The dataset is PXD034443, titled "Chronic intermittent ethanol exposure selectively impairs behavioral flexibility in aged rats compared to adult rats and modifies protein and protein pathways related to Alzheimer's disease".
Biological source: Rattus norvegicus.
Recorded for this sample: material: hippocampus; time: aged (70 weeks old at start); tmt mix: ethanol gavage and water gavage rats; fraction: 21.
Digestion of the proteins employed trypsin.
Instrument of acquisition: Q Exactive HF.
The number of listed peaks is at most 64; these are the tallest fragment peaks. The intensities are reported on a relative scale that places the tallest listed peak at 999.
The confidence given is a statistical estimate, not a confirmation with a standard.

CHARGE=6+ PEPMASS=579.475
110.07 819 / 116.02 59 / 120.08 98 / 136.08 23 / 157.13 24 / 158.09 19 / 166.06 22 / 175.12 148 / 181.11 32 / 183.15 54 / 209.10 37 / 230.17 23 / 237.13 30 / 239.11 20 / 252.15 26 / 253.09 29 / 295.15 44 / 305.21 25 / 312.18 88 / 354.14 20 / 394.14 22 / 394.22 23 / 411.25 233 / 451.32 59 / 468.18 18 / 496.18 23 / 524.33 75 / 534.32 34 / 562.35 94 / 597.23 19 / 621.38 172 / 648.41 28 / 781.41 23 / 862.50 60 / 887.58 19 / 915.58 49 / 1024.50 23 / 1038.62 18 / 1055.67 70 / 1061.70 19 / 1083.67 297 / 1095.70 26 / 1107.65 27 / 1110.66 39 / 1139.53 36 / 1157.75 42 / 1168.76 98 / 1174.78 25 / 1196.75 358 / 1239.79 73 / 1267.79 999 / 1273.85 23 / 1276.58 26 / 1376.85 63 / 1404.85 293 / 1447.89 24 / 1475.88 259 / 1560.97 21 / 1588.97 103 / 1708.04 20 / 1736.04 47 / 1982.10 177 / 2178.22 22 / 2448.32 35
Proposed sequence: (tmtpro)-LRPLMPAIAHALFMDITHDNEC(cam)PIVHR
Confidence: high
Modified residues: a TMTpro tag on the N-terminus and carbamidomethylation on C22
Molecular formula: C148[13C]7H248N42[15N]2O40S3
Calculated monoisotopic mass: 3470.8062 Da
Share of listed intensity explained: 87%
Cleavages seen: 18 of 26
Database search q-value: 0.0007
Protein: Glycogen debranching enzyme (Agl, A6HVA9)
Species: Rattus norvegicus
Precursor neutral mass: 3470.806 Da
Residues the ladder does not order: L1-M5, P6-A7, M14-D15, I16-T17, N20-E21
Assignments: 110.07 [imm(H)], 120.08 [imm(F)], 158.09 [y1-NH3], 175.12 [y1], 181.11 [AH-CO internal], 209.10 [AH internal], 237.13 [VH internal], 239.11 [TH internal], 253.09 [HD internal], 295.15 [y2-NH3], 305.21 [tag ion], 312.18 [y2], 354.14 [THD internal], 394.14 [FMD internal], 394.22 [y3-NH3], 411.25 [y3], 468.18 [THDN internal], 496.18 [HDNE internal], 524.33 [y4], 621.38 [y5], 781.41 [y6], 887.58 [a5], 915.58 [b5], 1024.50 [y8], 1055.67 [a7], 1083.67 [b7], 1139.53 [y9], 1168.76 [a8], 1196.75 [b8], 1239.79 [a9], 1267.79 [b9], 1276.58 [y10], 1376.85 [a10], 1404.85 [b10], 1447.89 [a11], 1475.88 [b11], 1560.97 [a12], 1588.97 [b12], 1708.04 [a13], 1736.04 [b13], 1982.10 [b15], 2178.22 [b17-H2O], 2448.32 [b19]